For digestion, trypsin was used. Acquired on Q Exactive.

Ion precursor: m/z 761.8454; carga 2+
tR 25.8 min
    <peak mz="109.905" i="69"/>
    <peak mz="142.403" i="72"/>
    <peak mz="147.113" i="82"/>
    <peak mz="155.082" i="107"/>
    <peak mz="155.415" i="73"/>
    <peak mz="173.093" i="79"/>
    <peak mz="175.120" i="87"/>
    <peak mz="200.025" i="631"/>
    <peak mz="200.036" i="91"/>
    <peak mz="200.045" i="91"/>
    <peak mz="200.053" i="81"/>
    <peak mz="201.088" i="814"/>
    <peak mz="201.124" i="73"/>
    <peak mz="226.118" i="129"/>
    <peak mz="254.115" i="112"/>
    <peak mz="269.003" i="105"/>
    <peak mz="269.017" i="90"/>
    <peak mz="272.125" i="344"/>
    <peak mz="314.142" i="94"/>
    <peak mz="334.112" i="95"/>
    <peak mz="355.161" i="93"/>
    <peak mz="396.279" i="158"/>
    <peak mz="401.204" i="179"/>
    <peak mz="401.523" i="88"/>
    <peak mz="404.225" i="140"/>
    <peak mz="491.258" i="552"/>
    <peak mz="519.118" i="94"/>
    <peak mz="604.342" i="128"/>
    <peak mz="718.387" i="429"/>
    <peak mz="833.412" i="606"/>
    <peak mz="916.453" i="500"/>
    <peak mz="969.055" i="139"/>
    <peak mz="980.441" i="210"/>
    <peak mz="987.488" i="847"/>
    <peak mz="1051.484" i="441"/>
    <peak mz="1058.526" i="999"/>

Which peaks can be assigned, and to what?
175.120 (y1 +R), 404.225 (y3 +TQ), 491.258 (y4 +S), 604.342 (y5 +I), 718.387 (y6 +N), 833.412 (y7 +D), 980.441 (y8 +M[+15.9949]), 1051.484 (y9 +A), 201.088 (b2 +EA), 272.125 (b3 +A), 916.453 (y8-CH4SO), 987.488 (y9-CH4SO), 1058.526 (y10-CH4SO), 254.115 (b3-H2O), 173.093 (a2), 201.124 (internal-IS)

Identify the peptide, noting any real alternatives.
EAAEAAM[+15.9949]DNISTQR (99%)

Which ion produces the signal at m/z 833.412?
m/z: 833.412 | Ion: y7 | Description: the last 7 residues (DNISTQR), charge 1+

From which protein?
Nucleic acid-binding protein (FUT82_13300, A0A0B7GRU6, Treponema phagedenis), residues 77 to 90.